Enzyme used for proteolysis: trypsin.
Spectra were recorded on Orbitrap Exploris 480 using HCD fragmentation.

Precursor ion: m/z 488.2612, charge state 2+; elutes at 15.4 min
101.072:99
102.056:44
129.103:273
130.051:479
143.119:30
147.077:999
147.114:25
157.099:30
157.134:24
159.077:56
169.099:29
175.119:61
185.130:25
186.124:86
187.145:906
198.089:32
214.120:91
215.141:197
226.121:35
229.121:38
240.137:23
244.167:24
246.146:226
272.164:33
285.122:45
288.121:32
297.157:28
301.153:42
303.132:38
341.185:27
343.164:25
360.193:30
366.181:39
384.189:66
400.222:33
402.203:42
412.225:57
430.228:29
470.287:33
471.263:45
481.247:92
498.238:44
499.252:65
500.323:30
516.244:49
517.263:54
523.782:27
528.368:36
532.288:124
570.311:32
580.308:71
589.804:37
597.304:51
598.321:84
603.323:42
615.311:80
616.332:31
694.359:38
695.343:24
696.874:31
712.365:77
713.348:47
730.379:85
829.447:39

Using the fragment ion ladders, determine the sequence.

With a charge of 2+, the precursor at m/z 488.2612 amounts to 974.508 Da as a neutral molecule.

Stepping through the y ions from the C-terminus, beginning from water plus a proton (19.018):
y1 147.077: +128.059 = Q
y2 246.146: +99.069 = V
y3 360.193: +114.047 = N
Beyond the last y ion, up to the whole peptide (MH+): 615.32 = a gap, left open

b series read N-terminus first; origin at a proton (1.007):
b2 215.141: +214.134 = a gap (could be L/I + T, in either order)
b3 272.164: +57.023 = G
b5 430.228: +158.064 = a gap (could be A + S, or G + T, in either order)
b6 517.263: +87.035 = S
b7 616.332: +99.069 = V
b8 730.379: +114.047 = N
b9 829.447: +99.068 = V
From the end of the b ladder to the whole peptide (MH+, less water): 128.06 = Q

Putting the steps together: [gap 214.134]G[gap 158.064]SVNVQ. This is not a full sequence.

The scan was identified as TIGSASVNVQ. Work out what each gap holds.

TI weighs 214.132, for the gap of 214.134.
SA weighs 158.069, for the gap of 158.064.
Whole peptide: calculated 974.503 Da, measured 974.508.

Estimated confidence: 99%
Peak labels: 101.072 [Imm-Q] | 130.051 [y(1)-NH3] | 147.077 [y(1)] | 159.077 [SA internal] | 186.124 [VN-CO internal] | 187.145 [a(2)] | 214.120 [VN internal] | 215.141 [b(2)] | 229.121 [y(2)-NH3] | 244.167 [a(3)] | 246.146 [y(2)] | 272.164 [b(3)] | 301.153 [SVN internal] | 303.132 [GSAS internal] | 341.185 [b(4)-H2O] | 343.164 [y(3)-NH3] | 360.193 [y(3)] | 400.222 [SVNV internal] | 412.225 [b(5)-H2O] | 430.228 [b(5)] | 499.252 [b(6)-H2O] | 517.263 [b(6)] | 598.321 [b(7)-H2O] | 616.332 [b(7)] | 712.365 [b(8)-H2O] | 713.348 [b(8)-NH3] | 730.379 [b(8)] | 829.447 [b(9)]